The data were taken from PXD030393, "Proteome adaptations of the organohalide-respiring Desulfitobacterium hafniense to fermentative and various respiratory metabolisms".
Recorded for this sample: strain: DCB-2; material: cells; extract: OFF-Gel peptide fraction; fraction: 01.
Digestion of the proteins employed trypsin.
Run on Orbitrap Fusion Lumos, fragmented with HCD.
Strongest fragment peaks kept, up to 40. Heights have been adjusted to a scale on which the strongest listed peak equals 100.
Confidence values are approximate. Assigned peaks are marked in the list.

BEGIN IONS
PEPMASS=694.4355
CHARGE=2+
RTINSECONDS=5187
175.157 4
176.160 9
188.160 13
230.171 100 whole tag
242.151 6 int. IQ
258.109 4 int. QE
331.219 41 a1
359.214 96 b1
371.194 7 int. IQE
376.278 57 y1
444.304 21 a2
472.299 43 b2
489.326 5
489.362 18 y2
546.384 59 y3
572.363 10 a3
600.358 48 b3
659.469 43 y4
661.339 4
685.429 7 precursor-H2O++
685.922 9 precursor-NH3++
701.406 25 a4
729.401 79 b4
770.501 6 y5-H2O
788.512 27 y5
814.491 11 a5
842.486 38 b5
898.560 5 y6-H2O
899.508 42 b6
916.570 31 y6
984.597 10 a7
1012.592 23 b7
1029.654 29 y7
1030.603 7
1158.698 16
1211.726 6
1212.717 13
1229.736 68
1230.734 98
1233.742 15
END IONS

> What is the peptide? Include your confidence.
#1 [+229.1629]-EIQELGLK[+229.1629] 99%